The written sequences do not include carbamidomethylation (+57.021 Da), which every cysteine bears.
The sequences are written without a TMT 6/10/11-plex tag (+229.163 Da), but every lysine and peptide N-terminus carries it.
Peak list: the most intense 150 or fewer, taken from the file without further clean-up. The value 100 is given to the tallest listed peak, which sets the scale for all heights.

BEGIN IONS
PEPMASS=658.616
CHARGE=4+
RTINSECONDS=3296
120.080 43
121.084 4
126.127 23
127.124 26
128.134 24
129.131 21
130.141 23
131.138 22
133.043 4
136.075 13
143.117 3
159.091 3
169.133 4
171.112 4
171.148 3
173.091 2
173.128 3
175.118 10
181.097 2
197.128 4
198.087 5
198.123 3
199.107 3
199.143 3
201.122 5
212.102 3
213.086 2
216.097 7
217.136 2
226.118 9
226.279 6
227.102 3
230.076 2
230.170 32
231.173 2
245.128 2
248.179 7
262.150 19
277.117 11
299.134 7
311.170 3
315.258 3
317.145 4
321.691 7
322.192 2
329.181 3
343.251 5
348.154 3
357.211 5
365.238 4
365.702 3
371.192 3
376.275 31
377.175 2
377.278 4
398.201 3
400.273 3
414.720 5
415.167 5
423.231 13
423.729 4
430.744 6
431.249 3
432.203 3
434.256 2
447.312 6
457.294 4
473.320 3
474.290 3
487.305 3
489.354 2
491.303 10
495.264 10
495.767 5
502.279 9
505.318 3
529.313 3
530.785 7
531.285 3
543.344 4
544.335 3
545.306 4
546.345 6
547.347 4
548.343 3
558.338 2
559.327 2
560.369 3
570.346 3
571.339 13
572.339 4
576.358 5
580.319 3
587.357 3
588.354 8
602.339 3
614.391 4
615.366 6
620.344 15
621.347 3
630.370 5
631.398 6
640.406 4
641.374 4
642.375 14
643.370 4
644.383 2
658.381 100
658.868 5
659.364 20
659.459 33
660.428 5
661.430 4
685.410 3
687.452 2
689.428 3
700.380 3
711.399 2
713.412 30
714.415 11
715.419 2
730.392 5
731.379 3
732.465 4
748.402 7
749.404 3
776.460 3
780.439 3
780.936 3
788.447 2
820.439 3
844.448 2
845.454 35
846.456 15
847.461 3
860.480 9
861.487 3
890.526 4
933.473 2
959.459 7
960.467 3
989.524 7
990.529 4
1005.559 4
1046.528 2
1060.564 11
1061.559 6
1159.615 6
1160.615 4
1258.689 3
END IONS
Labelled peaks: 120.08 imm F; 845.45 y5; 230.17 whole tag; 376.28 y1; 713.41 b5; 127.12 reporter; 128.13 reporter; 126.13 reporter; 130.14 reporter; 131.14 reporter; 129.13 reporter; 620.34 y3; 846.46 y5+i; 642.38 b4; 571.34 b3; 423.23 y5^2; 1060.56 b8; 714.42 b5+i; 277.12 int. FE; 491.30 y2; 860.48 b6; 226.12 int. PQ; 216.10 int. TN; 989.52 b7; 299.13 int. TNT-18; 748.40 y4; 1061.56 b8+i; 730.39 y4-18; 414.72 y5-17^2; 343.25 b1; 198.09 int. TN-18; 201.12 int. VT; 317.15 int. TNT; 423.73 y5^2+i; 457.29 b2; 990.53 b7+i; 171.11 int. AV; 572.34 b3+i; 377.28 y1+i; 121.08 imm F+i; 543.34 a3; 861.49 b6+i; 173.13 int. VT-28; 199.14 int. VV; 847.46 y5+2i; 621.35 y3+i; 731.38 y4-17; 365.70 y4-18^2; 348.15 int. AFE; 1258.69 b10; 198.12 int. PQ-28; 143.12 int. AV-28; 171.15 int. VV-28; 749.40 y4+i; 311.17 int. NTI-18; 329.18 int. NTI; 315.26 a1; 231.17 whole tag+i; 715.42 b5+2i
Sequence: INNAAFEAVVVTNTIPQEDK
Certainty: high, 99%
Modified residues: only the fixed ones
Chemical formula: C111[13C]8H193N27[15N]2O37
Share of listed intensity explained: 53%
Bonds covered: 14 of 19
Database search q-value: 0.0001
Protein: Ribose-phosphate pyrophosphokinase 2 (PRPS2, P11908)
Protein positions: 261-280
Precursor neutral mass: 2630.435 Da
Order not fixed by the main ion series: V11-I15

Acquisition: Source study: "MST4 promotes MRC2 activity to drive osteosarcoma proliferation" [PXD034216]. This one is from Homo sapiens. The sample: strain: SaOS-2; material: osteosarcoma cells; tmt mix: MST4 overexpression and empty vector control, three replicates each. Digestion of the proteins employed trypsin. The peptide ions were fragmented by HCD; the mass spectrometer was Orbitrap Fusion.